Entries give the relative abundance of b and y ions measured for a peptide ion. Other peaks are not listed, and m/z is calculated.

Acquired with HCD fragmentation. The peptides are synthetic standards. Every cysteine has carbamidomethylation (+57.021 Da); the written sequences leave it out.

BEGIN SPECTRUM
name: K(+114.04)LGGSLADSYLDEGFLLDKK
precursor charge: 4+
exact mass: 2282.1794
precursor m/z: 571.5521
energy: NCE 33
147.113 [170] [y1]
275.208 [400] [y2]
356.229 [220] [b2]
390.235 [210] [y3]
413.251 [70] [b3]
470.272 [160] [b4]
475.271 [80] [y8(2+)]
503.319 [180] [y4]
532.785 [230] [y9(2+)]
557.304 [999] [b5]
589.327 [689] [y10(2+)]
616.403 [250] [y5]
670.388 [929] [b6]
670.858 [559] [y11(2+)]
714.374 [589] [y12(2+)]
771.888 [559] [y13(2+)]
807.406 [390] [y14(2+)]
820.493 [440] [y7]
856.452 [90] [b8]
949.535 [410] [y8]
1064.562 [739] [y9]
1177.646 [380] [y10]
END SPECTRUM

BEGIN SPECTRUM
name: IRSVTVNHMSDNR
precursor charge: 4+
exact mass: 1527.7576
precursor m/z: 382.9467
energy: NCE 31
175.119 [320] [y1]
270.192 [190] [b2]
279.174 [20] [b5(2+)]
289.162 [999] [y2]
357.224 [440] [b3]
380.164 [340] [y6(2+)]
404.189 [50] [y3]
437.185 [240] [y7(2+)]
452.223 [70] [b12(3+)]
456.293 [330] [b4]
472.565 [20] [y12(3+)]
486.719 [100] [y8(2+)]
491.221 [549] [y4]
537.243 [120] [y9(2+)]
557.341 [140] [b5]
622.261 [689] [y5]
759.320 [200] [y6]
770.452 [20] [b7]
873.363 [200] [y7]
END SPECTRUM

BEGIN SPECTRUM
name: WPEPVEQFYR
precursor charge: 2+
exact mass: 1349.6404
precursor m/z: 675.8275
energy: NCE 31
175.119 [50] [y1]
284.139 [80] [b2]
338.182 [30] [y2]
413.182 [190] [b3]
469.740 [250] [y7(2+)]
485.251 [50] [y3]
582.788 [70] [y9(2+)]
613.309 [120] [y4]
742.352 [150] [y5]
841.420 [100] [y6]
938.473 [999] [y7]
1067.516 [210] [y8]
1164.568 [370] [y9]
END SPECTRUM

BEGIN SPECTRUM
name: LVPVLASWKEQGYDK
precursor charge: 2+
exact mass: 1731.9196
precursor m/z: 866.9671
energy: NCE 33
147.113 [70] [y1]
213.160 [70] [b2]
262.140 [70] [y2]
310.213 [190] [b3]
482.225 [40] [y4]
570.770 [30] [y9(2+)]
606.288 [40] [y10(2+)]
610.283 [40] [y5]
662.830 [190] [y11(2+)]
739.326 [90] [y6]
760.891 [709] [y13(2+)]
793.914 [30] [b14(2+)]
810.425 [40] [y14(2+)]
867.421 [999] [y7]
1053.500 [90] [y8]
1140.532 [250] [y9]
1211.569 [250] [y10]
1324.653 [200] [y11]
1423.722 [50] [y12]
1520.774 [130] [y13]
END SPECTRUM

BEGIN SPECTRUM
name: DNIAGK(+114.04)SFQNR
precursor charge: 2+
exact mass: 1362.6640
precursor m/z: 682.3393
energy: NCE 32
175.119 [80] [y1]
230.077 [929] [b2]
289.162 [80] [y2]
343.161 [300] [b3]
414.198 [70] [b4]
417.220 [110] [y3]
447.233 [40] [y6(2+)]
475.744 [40] [y7(2+)]
511.262 [80] [y8(2+)]
564.289 [170] [y4]
567.804 [70] [y9(2+)]
651.321 [549] [y5]
893.459 [160] [y6]
950.480 [929] [y7]
1021.517 [999] [y8]
1134.601 [60] [y9]
END SPECTRUM

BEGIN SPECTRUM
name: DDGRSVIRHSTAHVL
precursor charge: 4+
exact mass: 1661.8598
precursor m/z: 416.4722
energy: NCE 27
132.102 [351] [y1]
222.596 [11] [b4(2+)]
231.061 [159] [b2]
231.170 [298] [y2]
266.112 [21] [b5(2+)]
270.661 [21] [y5(2+)]
314.177 [64] [y6(2+)]
345.202 [21] [y9(3+)]
346.181 [64] [b9(3+)]
368.229 [42] [y3]
372.188 [21] [b7(2+)]
375.192 [21] [b10(3+)]
407.235 [32] [y11(3+)]
408.874 [21] [b11(3+)]
432.553 [11] [b12(3+)]
439.266 [138] [y4]
444.184 [21] [b4]
450.238 [96] [b8(2+)]
459.269 [21] [y12(3+)]
460.757 [74] [y8(2+)]
478.276 [999] [y13(3+)]
511.262 [128] [b14(3+)]
516.618 [723] [y14(3+)]
518.768 [181] [b9(2+)]
531.216 [42] [b5]
540.314 [64] [y5]
562.284 [21] [b10(2+)]
566.833 [21] [y10(2+)]
610.349 [32] [y11(2+)]
612.808 [85] [b11(2+)]
627.346 [32] [y6]
630.284 [42] [b6]
648.326 [839] [b12(2+)]
716.856 [266] [b13(2+)]
END SPECTRUM

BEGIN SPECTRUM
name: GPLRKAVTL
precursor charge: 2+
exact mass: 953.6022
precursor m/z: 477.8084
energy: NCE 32
132.102 [200] [y1]
155.081 [130] [b2]
233.150 [859] [y2]
268.166 [10] [b3]
276.684 [20] [b5(2+)]
312.203 [200] [b6(2+)]
332.218 [30] [y3]
361.737 [460] [b7(2+)]
403.255 [290] [y4]
412.261 [360] [b8(2+)]
424.267 [120] [b4]
449.298 [40] [y8(2+)]
531.350 [20] [y5]
552.362 [200] [b5]
623.399 [500] [b6]
687.451 [70] [y6]
722.467 [999] [b7]
800.535 [110] [y7]
823.515 [80] [b8]
END SPECTRUM